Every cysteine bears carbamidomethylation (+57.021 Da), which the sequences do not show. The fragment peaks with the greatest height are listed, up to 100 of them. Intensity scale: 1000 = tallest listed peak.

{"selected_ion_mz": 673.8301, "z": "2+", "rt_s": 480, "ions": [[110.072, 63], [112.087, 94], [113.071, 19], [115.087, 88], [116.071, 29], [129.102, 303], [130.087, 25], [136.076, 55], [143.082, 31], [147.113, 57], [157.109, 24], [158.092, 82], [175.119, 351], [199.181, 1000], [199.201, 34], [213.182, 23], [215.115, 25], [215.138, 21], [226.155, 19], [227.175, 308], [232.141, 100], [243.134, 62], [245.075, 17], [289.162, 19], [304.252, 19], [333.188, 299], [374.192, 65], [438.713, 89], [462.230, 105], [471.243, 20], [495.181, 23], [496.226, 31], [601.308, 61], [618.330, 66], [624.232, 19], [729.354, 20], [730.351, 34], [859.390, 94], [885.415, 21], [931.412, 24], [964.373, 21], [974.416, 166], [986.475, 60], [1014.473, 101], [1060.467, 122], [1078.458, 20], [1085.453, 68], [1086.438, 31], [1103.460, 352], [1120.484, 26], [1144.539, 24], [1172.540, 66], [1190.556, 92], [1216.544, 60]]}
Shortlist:
#1 LIEDEERETGR [firm, 99%]
Chemical formula: C54H91N17O23; Calculated monoisotopic mass: 1345.6474 Da; Precursor mass error: -1.3 ppm; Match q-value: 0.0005; Residues the ladder does not order: none
What each peak is:
112.087  imm(R-NH3)
157.109  y1-H2O
158.092  y1-NH3
175.119  y1
199.181  a2
215.115  y2-NH3
215.138  internal IE-CO
227.175  b2
232.141  y2
243.134  internal IE
245.075  internal ED
333.188  y3
374.192  y6^2
438.713  y7^2
462.230  y4
471.243  b4
496.226  y8^2
601.308  y5-NH3
618.330  y5
730.351  y6-NH3
859.390  y7-NH3
974.416  y8-NH3
986.475  a8
1014.473  b8
1103.460  y9-NH3
1120.484  y9
1172.540  b10
1216.544  y10-NH3

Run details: Cleavage enzyme: trypsin. Mass spectrometer: Q Exactive.